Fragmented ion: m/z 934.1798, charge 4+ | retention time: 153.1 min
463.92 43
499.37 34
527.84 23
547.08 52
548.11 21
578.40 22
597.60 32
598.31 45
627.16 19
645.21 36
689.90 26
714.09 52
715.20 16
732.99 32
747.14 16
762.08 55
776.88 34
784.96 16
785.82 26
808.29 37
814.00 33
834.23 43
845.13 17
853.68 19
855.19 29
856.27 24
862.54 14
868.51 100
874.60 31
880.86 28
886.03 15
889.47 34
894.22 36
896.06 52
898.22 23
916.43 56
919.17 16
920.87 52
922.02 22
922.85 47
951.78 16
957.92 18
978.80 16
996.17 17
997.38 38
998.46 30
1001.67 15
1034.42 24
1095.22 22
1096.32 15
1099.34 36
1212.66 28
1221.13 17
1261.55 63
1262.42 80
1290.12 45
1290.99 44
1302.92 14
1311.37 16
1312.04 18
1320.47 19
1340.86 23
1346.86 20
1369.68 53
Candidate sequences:
1) [TMT6plex]-VSQTPIAAGTGPNFSLSDLESSSYYSMS[Phospho]PGAM[Oxidation]R (fair, 80%)
Measured neutral mass: 3732.690 Da
Interpreted peaks:
m/z 547.08: y(5)
m/z 714.09: y(6) +S[Phospho]
m/z 845.13: y(7) +M
m/z 1095.22: y(9) +YS
m/z 1261.55: y(22)^2
m/z 1290.12: y(23)^2 +G
m/z 1340.86: y(24)^2 +T
m/z 645.21: b(4)
m/z 855.19: b(6) +PI
m/z 527.84: b(9)^2 +AAG
m/z 886.03: b(16)^2
m/z 747.14: y(7)-H3PO4
m/z 834.23: y(8)-H3PO4
m/z 627.16: b(4)-H2O
m/z 1034.42: b(19)-H2O^2
m/z 997.38: b(8) or y(9)-H3PO4
m/z 1320.47: b(24)^2 or y(25)-H3PO4^2
m/z 548.11: y(5) 13C
m/z 715.20: y(6) 13C
m/z 1096.32: y(9) 13C

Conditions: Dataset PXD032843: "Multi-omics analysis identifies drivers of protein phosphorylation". Taxonomy: Mus musculus. Urea lysis, reduction/alkylation, Lys-C/trypsin digestion, TMT16plex (heart, kidney) or TMT11plex (liver) labelling with pooled reference channel, Fe-NTA phosphopeptide enrichment; nanoLC on Orbitrap Eclipse/Lumos, SPS-MS3, FAIMS. The sample: strain: Collaborative Cross strains (mixed in multiplex); material: liver; treatment: fasted 6 hours; extract: Fe-NTA phosphopeptide enrichment; multiplexed samples: male and female mice of 58 Collaborative Cross strains plus pooled reference. The protease used was trypsin. The method of fragmentation was CID. Fragment m/z values are accurate only to about 0.5.